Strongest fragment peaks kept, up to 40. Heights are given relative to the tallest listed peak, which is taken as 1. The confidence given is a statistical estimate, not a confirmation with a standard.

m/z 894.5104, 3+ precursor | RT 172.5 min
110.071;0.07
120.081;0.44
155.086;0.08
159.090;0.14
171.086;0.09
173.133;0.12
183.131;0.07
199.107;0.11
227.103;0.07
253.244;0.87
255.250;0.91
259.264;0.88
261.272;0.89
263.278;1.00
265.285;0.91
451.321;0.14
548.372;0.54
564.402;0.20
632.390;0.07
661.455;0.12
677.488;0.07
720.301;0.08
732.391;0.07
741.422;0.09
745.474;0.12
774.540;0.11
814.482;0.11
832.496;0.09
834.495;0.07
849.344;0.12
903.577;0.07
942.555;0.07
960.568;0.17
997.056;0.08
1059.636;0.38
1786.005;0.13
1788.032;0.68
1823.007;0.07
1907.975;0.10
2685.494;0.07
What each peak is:
y1 +K[TMTpro]	451.321
y2 +P	548.372
y3 +L	661.455
y4 +I	774.540
y5 +E	903.577
b3 +[TMTpro]-VDI	632.390
b4 +L	745.474
b6 +SQ	960.568
b7 +V	1059.636
b14	1907.975
b6-H2O	942.555
internal PESMFQ	720.301
Imm-F	120.081
Candidate: [TMTpro]-VDILSQVPESMFQEILPK[TMTpro] (99%)
PTMs: a TMTpro tag on the N-terminus and a TMTpro tag on K18 | Precursor mass error: +3.2 ppm | Explained intensity: 23% | Backbone bonds with an ion: 9 of 17 | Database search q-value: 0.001 | Organism: Cricetulus griseus | Measured neutral mass: 2680.509 Da | Specificity: one end was not made by the enzyme | Residues the ladder does not order: V1-I3, S5-Q6, P8-Q13

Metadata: The sample is from Cricetulus griseus. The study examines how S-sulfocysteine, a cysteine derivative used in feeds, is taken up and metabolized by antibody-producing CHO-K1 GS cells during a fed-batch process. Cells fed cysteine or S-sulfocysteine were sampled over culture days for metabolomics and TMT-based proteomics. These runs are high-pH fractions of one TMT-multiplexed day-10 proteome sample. Sample details: run type: fraction series; strain: CHO-K1 GS; material: cells; extract: tryptic peptides, high pH reversed-phase fraction; fraction: fraction 4. The protease used was trypsin. The instrument was timsTOF Pro.